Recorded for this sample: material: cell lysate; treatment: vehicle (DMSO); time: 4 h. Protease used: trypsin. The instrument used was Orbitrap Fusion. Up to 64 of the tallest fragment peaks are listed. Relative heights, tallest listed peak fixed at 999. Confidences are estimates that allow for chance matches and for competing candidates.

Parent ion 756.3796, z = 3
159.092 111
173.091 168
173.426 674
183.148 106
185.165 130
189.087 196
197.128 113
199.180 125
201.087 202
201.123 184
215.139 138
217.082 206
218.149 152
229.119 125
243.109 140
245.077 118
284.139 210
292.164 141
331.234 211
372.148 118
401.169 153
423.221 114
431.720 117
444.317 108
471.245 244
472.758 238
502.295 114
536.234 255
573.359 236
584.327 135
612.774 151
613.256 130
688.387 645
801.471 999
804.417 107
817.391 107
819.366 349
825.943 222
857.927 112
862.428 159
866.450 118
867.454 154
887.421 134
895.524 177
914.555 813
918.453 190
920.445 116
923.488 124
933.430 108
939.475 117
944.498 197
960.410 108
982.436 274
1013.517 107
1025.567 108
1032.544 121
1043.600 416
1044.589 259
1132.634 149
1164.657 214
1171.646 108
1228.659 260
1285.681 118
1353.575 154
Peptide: YKDEPWYNQEILDEILAK - 0.99
PTMs: none
Mass error: +0.5 ppm
Explained intensity: 51%
Bond coverage: 13 of 17
Source protein: TRAP transporter solute receptor, DctP family (CLOSTASPAR_06538, C0DB83)
Position in protein: 353-370
Taxon: [Clostridium] asparagiforme
Residues whose order the peaks leave open: Y1-K2, D3-E4, P5-W6, A17-K18
Assigned peaks:
m/z 159.092: imm W
m/z 201.123: y2-NH3
m/z 217.082: internal-DE-CO
m/z 218.149: y2
m/z 229.119: internal-LD
m/z 243.109: internal-NQ
m/z 245.077: internal-DE
m/z 284.139: internal-PW
m/z 292.164: b2
m/z 331.234: y3
m/z 372.148: internal-NQE
m/z 444.317: y4
m/z 471.245: internal-EILD
m/z 536.234: b4
m/z 573.359: y5
m/z 612.774: b9++
m/z 688.387: y6
m/z 801.471: y7
m/z 819.366: b6
m/z 866.450: y14++
m/z 914.555: y8
m/z 982.436: b7
m/z 1043.600: y9
m/z 1171.646: y10
m/z 1353.575: b10